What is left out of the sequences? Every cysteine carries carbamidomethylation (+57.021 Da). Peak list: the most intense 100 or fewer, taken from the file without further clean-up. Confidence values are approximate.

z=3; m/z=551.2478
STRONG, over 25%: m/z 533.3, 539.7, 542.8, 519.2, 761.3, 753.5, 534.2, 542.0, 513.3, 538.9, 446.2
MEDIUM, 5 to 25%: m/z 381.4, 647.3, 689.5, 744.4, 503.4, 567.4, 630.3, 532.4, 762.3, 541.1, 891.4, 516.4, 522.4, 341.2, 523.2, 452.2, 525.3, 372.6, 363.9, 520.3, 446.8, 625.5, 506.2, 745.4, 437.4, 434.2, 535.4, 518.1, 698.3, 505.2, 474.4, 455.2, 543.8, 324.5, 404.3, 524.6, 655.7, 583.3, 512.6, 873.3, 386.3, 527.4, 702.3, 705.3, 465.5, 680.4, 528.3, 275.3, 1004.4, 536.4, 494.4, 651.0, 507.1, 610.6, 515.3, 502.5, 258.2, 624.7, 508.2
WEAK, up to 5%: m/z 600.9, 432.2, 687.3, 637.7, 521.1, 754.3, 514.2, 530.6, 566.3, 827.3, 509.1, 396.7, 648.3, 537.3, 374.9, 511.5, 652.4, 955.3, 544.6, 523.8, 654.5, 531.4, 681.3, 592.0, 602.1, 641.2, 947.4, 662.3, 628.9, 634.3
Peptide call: EGHQVPGGENQDEQK
Match confidence: almost certain
Mods: none
Molecular formula: C66H102N22O28
Theoretical neutral mass: 1650.7234 Da
Mass error: -1.1 ppm
Share of listed intensity explained: 35%
Backbone bonds with an ion: 8 of 14
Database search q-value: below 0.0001
Protein's organism: Magallana gigas
Measured neutral mass: 1650.722 Da
Stretches of unproven order: E1-Q4, V5-P6, G8-E9, D12-E13
Peak identities: 434.2: b4-H2O; 446.2: b9++ or y7++; 452.2: b4; 474.4: y8++; 503.4: b10++; 519.2: y4; 520.3: y4 isotope; 533.3: b5-H2O; 534.2: b5-H2O isotope; 567.4: b11++; 630.3: b6-H2O or y5-NH3; 647.3: y5; 689.5: b13++; 705.3: b7; 753.5: b14++; 761.3: y6; 891.4: b9; 947.4: y8; 1004.4: y9

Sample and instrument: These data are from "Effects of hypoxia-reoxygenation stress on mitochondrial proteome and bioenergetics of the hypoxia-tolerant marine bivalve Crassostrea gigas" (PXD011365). Origin (species): Magallana gigas. Recorded for this sample: material: gill mitochondria; extract: phosphoprotein-enriched mitochondrial proteins. Digest: trypsin. Expect fragment mass errors of up to 0.5 m/z.